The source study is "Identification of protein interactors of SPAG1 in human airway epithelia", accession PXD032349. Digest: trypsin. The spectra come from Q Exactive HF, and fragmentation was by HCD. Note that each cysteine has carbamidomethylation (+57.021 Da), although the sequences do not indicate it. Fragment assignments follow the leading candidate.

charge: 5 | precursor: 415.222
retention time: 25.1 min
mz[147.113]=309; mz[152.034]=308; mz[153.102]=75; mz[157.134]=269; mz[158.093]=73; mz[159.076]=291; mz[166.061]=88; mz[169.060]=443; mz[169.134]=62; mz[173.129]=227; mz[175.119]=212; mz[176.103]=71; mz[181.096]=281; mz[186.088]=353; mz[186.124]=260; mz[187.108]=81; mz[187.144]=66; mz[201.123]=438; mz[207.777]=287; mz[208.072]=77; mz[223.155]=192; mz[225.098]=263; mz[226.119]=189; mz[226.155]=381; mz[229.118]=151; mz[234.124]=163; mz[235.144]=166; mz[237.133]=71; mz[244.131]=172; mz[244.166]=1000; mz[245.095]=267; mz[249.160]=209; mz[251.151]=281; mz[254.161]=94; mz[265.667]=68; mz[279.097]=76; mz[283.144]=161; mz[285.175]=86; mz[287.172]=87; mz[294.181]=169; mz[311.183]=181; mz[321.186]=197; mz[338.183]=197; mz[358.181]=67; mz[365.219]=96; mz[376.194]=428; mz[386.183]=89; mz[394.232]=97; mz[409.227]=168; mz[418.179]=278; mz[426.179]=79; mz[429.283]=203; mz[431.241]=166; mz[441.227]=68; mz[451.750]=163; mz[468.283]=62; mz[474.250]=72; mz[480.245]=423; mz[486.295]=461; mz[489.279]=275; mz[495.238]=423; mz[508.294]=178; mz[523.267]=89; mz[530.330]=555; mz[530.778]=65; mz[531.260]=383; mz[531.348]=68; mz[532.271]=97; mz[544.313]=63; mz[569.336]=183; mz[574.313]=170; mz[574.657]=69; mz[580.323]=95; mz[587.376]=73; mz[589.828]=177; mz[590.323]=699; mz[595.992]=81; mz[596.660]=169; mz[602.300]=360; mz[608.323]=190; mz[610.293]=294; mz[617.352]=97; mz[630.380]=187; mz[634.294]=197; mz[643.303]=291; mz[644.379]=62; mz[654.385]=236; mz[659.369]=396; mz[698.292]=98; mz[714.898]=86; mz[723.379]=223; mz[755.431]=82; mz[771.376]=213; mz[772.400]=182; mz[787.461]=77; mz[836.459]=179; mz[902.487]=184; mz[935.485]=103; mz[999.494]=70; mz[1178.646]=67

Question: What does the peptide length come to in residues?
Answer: The peptide is 18 residues long.

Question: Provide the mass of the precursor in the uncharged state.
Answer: 2071.074 Da = 5 × (m/z − 1.00728).

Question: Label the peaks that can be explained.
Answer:
y1 +K: 147.113
y2 +P: 244.166
y4 +GK: 429.283
y5 +T: 530.330
y5^2: 265.667
y6 +E: 659.369
y7 +K: 787.461
y7^2: 394.232
y8 +D: 902.487
y8^2: 451.750
y9^2 +L: 508.294
y10 +Y: 1178.646
y10^2: 589.828
y11^3 +I: 431.241
y12^2 +H: 714.898
y15^3 +PM(ox)I: 595.992
b2 +TG: 159.076
b11^2: 643.303
y2-18: 226.155
y6-18^2: 321.186
y14-17^2: 836.459
int. TGK: 287.172
int. PM(ox)I: 358.181
int. PM(ox)IH: 495.238
int. PM(ox)IHI: 608.323

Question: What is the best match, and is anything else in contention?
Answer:
1. TGQPM(ox)IHIYLDKETGKPK (prob. 99%)

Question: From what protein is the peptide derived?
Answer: RNA-binding protein EWS (EWSR1, Q01844), residues 393 to 410.

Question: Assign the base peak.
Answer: The signal at m/z 244.166 is annotated y2: the last 2 residues (PK), charge 1+.